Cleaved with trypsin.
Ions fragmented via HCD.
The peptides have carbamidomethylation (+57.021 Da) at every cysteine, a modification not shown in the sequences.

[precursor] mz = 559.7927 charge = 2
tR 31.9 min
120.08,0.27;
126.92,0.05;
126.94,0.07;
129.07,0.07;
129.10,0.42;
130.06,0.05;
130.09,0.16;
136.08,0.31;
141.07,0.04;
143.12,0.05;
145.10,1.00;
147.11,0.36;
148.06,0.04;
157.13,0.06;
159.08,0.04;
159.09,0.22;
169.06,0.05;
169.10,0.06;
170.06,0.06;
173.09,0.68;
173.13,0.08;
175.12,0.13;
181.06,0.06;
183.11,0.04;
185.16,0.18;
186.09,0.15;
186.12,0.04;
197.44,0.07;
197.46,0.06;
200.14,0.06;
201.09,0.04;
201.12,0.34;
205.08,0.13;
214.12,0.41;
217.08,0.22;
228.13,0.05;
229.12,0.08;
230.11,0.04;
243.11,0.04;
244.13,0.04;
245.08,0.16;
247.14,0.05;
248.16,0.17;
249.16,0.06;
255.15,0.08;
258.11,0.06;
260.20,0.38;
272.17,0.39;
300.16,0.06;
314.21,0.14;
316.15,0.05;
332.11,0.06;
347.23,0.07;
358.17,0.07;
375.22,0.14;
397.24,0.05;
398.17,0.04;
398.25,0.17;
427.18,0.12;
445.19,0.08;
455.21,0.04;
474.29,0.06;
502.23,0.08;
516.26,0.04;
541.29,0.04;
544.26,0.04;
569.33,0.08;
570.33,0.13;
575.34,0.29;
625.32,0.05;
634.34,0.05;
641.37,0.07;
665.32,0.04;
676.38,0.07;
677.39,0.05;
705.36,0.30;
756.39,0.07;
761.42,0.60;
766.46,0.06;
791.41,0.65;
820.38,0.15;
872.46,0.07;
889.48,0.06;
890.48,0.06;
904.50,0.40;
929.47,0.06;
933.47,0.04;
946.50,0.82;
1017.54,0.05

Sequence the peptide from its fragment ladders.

The precursor at m/z 559.7927, charge 2+, has a neutral mass of 1117.571 Da.

y series | from C-terminus | start H2O + H+ (19.018):
y1 147.11: +128.09 = K
y2 260.20: +113.09 = L/I
y3 375.22: +115.02 = D
y4 474.29: +99.07 = V
y5 575.34: +101.05 = T
y6 761.42: +186.08 = W
y7 889.48: +128.06 = Q
y8 946.50: +57.02 = G
y9 1017.54: +71.04 = A
MH+ exceeds the last y ion by 101.04, corresponding to T

The b-ion series, read from the N-terminus, with a start of 1.007 (one proton):
b2 173.09: +172.08 = a gap that fits A + T (order open)
b3 230.11: +57.02 = G
b4 358.17: +128.06 = Q

Calculated mass 1117.577 Da; matched peptide TAGQWTVDLK. The masses do not tell L from I, so that choice is not read from the ladders.

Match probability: 0.90
What each peak is: y1 = 147.11, y2 = 260.20, y3 = 375.22, y4 = 474.29, y5 = 575.34, y6 = 761.42, y7 = 889.48, y8 = 946.50, y9 = 1017.54, b2 = 173.09, b3 = 230.11, b4 = 358.17, y1-H2O = 129.10, y1-NH3 = 130.09, y7-NH3 = 872.46, y8-NH3 = 929.47, a2 = 145.10, internal TVD = 316.15, internal WTVD = 502.23, immonium W = 159.09, y7 13C = 890.48